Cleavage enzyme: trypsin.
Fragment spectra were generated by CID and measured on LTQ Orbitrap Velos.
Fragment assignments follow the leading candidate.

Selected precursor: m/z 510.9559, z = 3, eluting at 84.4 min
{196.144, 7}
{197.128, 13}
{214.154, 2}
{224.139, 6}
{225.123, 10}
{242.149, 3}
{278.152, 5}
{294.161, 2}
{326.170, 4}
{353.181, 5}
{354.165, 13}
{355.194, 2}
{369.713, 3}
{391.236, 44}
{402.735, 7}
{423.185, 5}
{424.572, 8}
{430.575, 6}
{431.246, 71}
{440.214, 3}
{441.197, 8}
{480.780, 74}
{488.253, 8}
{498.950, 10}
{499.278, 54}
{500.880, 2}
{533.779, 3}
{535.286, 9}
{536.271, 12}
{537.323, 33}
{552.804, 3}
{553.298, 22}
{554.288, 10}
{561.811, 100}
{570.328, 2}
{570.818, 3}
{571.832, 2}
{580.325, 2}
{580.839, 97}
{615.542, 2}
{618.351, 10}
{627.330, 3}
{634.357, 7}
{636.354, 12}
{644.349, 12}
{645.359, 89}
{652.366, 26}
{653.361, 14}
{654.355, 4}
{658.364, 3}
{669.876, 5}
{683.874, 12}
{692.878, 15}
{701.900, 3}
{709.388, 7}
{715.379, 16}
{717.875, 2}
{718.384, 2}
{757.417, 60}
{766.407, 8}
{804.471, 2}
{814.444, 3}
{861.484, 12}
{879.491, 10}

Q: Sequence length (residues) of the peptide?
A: Length: 14 residues.

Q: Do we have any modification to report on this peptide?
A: Nope.

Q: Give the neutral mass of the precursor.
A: Mass (neutral) 1529.846 Da, computed as (m/z − 1.00728) × 3.

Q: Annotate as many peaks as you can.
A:
278.15: y2 +MK
391.24: y3 +I
634.36: y5 +KD
402.74: y7++ +GL
861.48: y8 +G
431.25: y8++
480.78: y9++ +V
537.32: y10++ +L
580.84: y11++ +S
645.36: y12++ +E
430.58: y12+++
701.90: y13++ +L
242.15: b2 +QL
570.82: b11++
692.88: b13++ +IM
488.25: y4-H2O
571.83: y11-H2O++
636.35: y12-H2O++
224.14: b2-H2O
225.12: b2-NH3
353.18: b3-H2O
354.17: b3-NH3
440.21: b4-H2O
441.20: b4-NH3
553.30: b5-H2O
652.37: b6-H2O
709.39: b7-H2O
766.41: b8-H2O
879.49: b9-H2O
561.81: b11-H2O++
618.35: b12-H2O++
683.87: b13-H2O++
214.15: a2

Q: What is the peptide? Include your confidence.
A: QLESLVGGLKDIMK [very strong, 99%]